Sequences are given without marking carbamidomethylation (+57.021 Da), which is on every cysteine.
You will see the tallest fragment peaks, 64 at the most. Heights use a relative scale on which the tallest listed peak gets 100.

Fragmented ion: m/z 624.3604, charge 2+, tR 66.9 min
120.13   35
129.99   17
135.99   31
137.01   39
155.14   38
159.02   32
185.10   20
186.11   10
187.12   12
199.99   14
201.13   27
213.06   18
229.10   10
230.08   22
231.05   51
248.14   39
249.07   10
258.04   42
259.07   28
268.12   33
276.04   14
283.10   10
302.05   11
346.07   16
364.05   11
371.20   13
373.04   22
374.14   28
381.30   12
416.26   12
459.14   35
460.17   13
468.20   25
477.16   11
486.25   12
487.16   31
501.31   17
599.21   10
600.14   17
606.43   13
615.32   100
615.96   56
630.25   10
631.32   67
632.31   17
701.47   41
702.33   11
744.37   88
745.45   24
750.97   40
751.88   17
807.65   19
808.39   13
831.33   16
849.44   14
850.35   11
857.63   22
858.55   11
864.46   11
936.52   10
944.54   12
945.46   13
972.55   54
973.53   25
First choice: QFDIIYSIIK[Label:13C(6)15N(2)] (confident, 99%)
Modifications: a heavy SILAC label on K10
Theoretical neutral mass: 1246.7053 Da
Precursor mass error: +0.8 ppm
Cleavages seen: 8 of 9
Precursor neutral mass: 1246.706 Da
Order taken from the database: Q1-F2
Interpreted peaks:
120.13 Imm-F
135.99 Imm-Y
137.01 y1-H2O
155.14 y1
248.14 a2
258.04 b2-H2O
268.12 y2
276.04 b2
373.04 b3-H2O
374.14 b3-NH3
381.30 y3
468.20 y4
486.25 b4-H2O
487.16 b4-NH3
599.21 b5-H2O
600.14 b5-NH3
615.32 precursor-H2O^2
631.32 y5
632.31 y5 iso1
744.37 y6
745.45 y6 iso1
849.44 b7-H2O
857.63 y7
858.55 y7 iso1
972.55 y8
973.53 y8 iso1

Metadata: Species: Saccharomyces cerevisiae. Sample details: material: chromatin fraction. The protein sample was treated with trypsin for digestion. Recorded with HCD fragmentation (instrument: Orbitrap Fusion). MS2 resolution: low (0.5 m/z tolerance).